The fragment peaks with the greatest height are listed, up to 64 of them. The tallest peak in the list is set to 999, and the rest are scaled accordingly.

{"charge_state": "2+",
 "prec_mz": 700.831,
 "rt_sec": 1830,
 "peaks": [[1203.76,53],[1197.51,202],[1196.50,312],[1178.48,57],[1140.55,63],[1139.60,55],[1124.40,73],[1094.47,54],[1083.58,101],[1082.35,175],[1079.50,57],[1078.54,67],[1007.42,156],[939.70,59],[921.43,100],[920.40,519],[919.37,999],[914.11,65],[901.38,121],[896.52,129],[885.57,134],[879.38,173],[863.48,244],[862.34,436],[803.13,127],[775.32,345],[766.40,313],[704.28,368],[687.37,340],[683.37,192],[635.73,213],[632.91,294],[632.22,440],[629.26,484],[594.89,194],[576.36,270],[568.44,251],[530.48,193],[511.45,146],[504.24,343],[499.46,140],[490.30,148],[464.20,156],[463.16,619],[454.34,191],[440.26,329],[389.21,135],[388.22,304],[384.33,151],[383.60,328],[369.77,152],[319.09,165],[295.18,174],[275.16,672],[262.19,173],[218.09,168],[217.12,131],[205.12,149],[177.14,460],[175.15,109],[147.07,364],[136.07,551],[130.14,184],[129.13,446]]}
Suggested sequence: GFGGYGSAQLGSGSR (0.99)
Theoretical neutral mass: 1399.6480 Da
Intensity explained: 43%
Backbone bonds with an ion: 8 of 14
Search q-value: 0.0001
From protein: Myelin expression factor 2 isoform X1 (myef2.S, A0A1L8GSZ0)
Stretches of unproven order: G1-F2, G3-Y5, G11-S14
Explained peaks: y1 at 175.15, y5 at 463.16, y6 at 576.36, y7 at 704.28, y8 at 775.32, y8++ at 388.22, y9 at 862.34, y10 at 919.37, y13 at 1196.50, b2 at 205.12, y10-H2O at 901.38, y13-H2O at 1178.48, a2 at 177.14, y2 or b3 at 262.19, b4 or y3 at 319.09, y11 or b12 at 1082.35, imm. Y at 136.07, y9 isotope at 863.48, y10 isotope at 920.40, y13 isotope at 1197.51

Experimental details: Organism: Xenopus laevis. The sample: material: egg extract; extract: biotinylated H3.3 N-terminal tail peptide pull-down, streptavidin beads. The digesting enzyme was trypsin. The instrument in this experiment was Orbitrap Fusion; ions were fragmented by HCD. MS2 resolution: low (0.5 m/z tolerance).